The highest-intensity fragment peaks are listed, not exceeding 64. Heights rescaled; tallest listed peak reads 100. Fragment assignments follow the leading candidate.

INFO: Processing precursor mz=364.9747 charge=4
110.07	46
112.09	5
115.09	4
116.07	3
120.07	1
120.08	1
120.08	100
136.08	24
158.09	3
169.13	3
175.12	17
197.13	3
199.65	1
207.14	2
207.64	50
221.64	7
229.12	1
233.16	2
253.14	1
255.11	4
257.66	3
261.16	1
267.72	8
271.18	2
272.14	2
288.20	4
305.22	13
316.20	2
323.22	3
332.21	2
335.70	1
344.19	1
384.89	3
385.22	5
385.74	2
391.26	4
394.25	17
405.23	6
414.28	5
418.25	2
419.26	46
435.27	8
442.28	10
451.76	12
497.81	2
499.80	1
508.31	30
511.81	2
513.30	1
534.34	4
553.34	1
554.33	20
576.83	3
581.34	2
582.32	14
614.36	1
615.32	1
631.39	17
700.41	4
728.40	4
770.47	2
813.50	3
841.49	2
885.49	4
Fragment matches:
  175.12 y1
  288.20 y2
  435.27 y3
  534.34 y4
  631.39 y5
  316.20 y5++
  394.25 y6++
  451.76 y7++
  508.31 y8++
  442.28 b1
  221.64 b1++
  335.70 b3++
  511.81 b6++
  158.09 y1-NH3
  271.18 y2-NH3
  418.25 y3-NH3
  614.36 y5-NH3
  770.47 y6-NH3
  385.74 y6-NH3++
  885.49 y7-NH3
  405.23 b4-NH3++
  576.83 b7-NH3++
  414.28 a1
  169.13 internal PV-CO
  197.13 internal PV
  229.12 internal LD
  233.16 internal FL-CO
  261.16 internal FL
  272.14 internal DR
  344.19 internal PVF
  385.22 internal LDR
  110.07 imm H
  112.09 imm R-NH3
  120.08 imm F
  305.22 intact tag
Best match: [TMTpro]-HLDRPVFLR
Probability: 99%
Formula: C61[13C]7H110N18[15N]2O15
Matched intensity: 61%
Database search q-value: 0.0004
Species: Homo sapiens

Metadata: The sample material stems from Homo sapiens. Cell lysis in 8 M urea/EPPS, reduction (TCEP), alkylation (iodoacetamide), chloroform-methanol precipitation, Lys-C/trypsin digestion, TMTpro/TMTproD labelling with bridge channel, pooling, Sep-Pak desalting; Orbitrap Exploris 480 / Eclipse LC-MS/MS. The sample: material: cells. The proteins underwent trypsin digestion. Acquired with HCD fragmentation.